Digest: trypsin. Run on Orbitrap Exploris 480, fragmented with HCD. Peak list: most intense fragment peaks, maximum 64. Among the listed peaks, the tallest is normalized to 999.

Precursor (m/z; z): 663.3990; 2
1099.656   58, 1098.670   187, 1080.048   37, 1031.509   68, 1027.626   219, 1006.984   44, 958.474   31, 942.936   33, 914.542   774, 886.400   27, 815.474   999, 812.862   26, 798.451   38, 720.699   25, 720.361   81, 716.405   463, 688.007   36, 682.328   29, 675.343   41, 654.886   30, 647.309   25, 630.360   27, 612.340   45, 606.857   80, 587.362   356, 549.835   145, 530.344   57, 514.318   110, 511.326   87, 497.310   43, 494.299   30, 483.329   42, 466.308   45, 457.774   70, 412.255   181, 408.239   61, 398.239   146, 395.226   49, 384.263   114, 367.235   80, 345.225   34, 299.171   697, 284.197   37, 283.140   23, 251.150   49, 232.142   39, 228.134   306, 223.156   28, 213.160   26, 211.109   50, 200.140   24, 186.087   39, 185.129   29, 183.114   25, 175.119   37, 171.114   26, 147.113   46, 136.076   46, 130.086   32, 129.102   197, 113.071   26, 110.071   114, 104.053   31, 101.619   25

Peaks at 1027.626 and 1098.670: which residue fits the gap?
They sit 71.044 apart, and that matches alanine (A) (residue mass 71.037).

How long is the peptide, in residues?
It has 13 residues.

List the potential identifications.
LNALVVEGGKLGR
Match probability: 0.99

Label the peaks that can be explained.
815.47 (y8); 914.54 (y9); 299.17 (b3); 716.41 (y7); 587.36 (y6); 228.13 (b2); 1027.63 (y10); 1098.67 (y11); 412.26 (b4); 398.24 (NALV internal); 549.84 (y11(2+)); 384.26 (a4); 514.32 (y10(2+)); 511.33 (b5); 606.86 (y12(2+)); 457.77 (y9(2+)); 408.24 (y8(2+)); 530.34 (y5); 211.11 (b2-NH3); 395.23 (b4-NH3); 483.33 (a5); 186.09 (NA internal); 232.14 (y2); 798.45 (y8-NH3); 175.12 (y1); 284.20 (ALV internal); 345.23 (y3); 494.30 (b5-NH3); 654.89 (prec-NH3(2+)); 185.13 (AL internal); 171.11 (LG internal); 213.16 (LV internal); 200.14 (a2)

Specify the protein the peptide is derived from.
Uncharacterized protein (Amuc_0126, B2ULS6), residues 345 to 357.

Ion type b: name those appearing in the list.
b2, b3, b4 and b5.

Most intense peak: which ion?
The ion y8 accounts for m/z 815.474: the last 8 residues (VEGGKLGR), charge 1+.